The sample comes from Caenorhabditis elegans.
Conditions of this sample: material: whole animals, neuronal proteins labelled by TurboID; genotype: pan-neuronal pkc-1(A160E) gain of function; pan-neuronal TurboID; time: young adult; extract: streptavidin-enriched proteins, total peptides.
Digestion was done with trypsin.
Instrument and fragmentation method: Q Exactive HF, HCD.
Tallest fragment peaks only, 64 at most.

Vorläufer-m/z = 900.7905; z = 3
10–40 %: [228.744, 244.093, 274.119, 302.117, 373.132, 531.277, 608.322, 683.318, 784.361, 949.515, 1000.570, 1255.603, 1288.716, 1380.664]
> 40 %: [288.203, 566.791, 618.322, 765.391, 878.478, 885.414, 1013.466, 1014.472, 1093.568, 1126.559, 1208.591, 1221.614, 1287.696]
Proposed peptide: ASGALAHAEIASAAVTADGSALFSQDLR, fairly high, 90%
Modified residues: none
Mass error: -0.7 ppm
Intensity explained: 51%
Backbone bonds with an ion: 10 of 27
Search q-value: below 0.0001
From protein: Protein unc-33 (unc-33, Q01630)
Organism: Caenorhabditis elegans
Observed mass: 2699.350 Da
Peaks accounted for: 244.09 int QD, 288.20 y2, 531.28 b12-H2O++, 566.79 b13-H2O++, 608.32 b7, 618.32 y5, 765.39 y6, 878.48 y7, 949.52 y8, 1093.57 y10, 1208.59 y11, 1221.61 b14, 1380.66 y13